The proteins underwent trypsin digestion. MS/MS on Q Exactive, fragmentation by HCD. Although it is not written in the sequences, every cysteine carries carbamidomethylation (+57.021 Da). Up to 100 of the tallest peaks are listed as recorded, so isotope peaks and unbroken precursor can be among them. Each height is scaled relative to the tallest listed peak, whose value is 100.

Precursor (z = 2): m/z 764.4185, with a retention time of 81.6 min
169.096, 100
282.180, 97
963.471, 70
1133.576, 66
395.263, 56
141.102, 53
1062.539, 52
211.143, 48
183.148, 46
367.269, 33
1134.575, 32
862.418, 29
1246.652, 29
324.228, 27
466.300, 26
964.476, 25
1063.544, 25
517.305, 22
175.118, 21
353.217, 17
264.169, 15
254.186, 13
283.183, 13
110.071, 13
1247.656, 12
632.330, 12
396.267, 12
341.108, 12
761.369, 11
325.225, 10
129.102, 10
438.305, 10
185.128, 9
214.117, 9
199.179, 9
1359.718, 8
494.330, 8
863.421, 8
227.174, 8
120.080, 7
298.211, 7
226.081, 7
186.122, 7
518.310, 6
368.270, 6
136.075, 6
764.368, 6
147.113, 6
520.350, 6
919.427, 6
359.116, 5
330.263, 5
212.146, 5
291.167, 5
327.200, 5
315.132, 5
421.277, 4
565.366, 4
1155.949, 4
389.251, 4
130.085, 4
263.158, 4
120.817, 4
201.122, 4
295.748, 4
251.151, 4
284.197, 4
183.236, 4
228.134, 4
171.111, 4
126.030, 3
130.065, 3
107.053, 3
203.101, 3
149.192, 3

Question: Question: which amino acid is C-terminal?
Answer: Arginine [R].

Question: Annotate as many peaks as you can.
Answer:
y1+ +R	175.118
y3+ +TL	389.251
y4+ +Q	517.305
y5+ +D	632.330
y6+ +E	761.369
y7+ +T	862.418
y8+ +T	963.471
y9+ +V	1062.539
y10+ +A	1133.576
y11+ +I	1246.652
b2+ +AP	169.096
b3+ +I	282.180
b4+ +I	395.263
b5+ +A	466.300
b6+ +V	565.366
b3-H2O+	264.169
a2+	141.102
a3+	254.186
a4+	367.269
a5+	438.305
internal AV	171.111
internal PI-CO	183.148
internal IA	185.128
internal II-CO	199.179
internal VT	201.122
internal TT	203.101
internal PI	211.143
internal II	227.174
internal IAV	284.197
internal IIA	298.211
internal PII	324.228
internal PIIAV	494.330
internal PI isotope	212.146
b3+ isotope	283.183
a4+ isotope	368.270
b4+ isotope	396.267
y4+ isotope	518.310
y7+ isotope	863.421
y8+ isotope	964.476
y9+ isotope	1063.544
y10+ isotope	1134.575
y11+ isotope	1247.656

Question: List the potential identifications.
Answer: APIIAVTTEDQTLR (very strong, 99%)

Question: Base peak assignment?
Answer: Ion b2+ is the peak at m/z 169.096: the first 2 residues (AP), charge 1+.

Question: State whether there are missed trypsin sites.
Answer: None present.

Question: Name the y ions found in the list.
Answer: y1, y3, y4, y5, y6, y7, y8, y9, y10 and y11.

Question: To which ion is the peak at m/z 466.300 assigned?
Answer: The identity of the m/z 466.300 peak is b5+: the first 5 residues (APIIA), charge 1+.